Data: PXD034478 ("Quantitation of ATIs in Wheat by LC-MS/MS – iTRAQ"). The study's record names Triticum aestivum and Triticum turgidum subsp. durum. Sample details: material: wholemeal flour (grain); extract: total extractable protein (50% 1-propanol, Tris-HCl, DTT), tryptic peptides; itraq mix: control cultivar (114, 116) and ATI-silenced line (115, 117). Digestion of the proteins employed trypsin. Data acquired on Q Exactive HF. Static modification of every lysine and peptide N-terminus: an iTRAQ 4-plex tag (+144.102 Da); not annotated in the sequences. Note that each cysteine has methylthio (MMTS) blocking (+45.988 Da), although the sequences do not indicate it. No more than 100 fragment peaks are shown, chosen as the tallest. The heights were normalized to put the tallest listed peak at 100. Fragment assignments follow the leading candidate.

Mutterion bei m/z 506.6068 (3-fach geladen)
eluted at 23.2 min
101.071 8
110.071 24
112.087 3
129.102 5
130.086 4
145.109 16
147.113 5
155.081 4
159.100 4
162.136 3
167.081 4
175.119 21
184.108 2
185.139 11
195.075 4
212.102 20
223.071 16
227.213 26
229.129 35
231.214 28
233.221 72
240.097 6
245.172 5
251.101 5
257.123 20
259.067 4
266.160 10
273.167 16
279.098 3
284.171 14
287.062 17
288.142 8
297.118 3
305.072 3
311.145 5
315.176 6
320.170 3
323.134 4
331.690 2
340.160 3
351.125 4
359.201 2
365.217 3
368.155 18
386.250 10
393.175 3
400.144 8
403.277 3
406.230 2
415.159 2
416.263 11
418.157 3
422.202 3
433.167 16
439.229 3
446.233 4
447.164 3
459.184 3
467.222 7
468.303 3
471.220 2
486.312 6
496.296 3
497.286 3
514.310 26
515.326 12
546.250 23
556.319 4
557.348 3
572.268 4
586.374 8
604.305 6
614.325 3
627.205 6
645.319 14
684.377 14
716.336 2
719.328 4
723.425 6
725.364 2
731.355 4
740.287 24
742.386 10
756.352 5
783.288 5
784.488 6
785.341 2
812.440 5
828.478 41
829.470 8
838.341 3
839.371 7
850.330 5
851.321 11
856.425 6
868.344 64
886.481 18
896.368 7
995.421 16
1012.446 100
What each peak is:
ion	m/z
y1	175.119
y3	359.201
y4	446.233
y6	604.305
y7	719.328
b3	416.263
b4	515.326
immonium R-NH3	112.087
tag ion	145.109
Peptide candidates:
1. SIAVVGGADGTSPSR (0.90)
Elemental formula: C60[13C]3H108N19[15N]O23; Theoretical neutral mass: 1516.7967 Da; Error: +1.2 ppm; Matched intensity: 7%; Bond coverage: 7 of 14; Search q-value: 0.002; Neutral mass: 1516.799 Da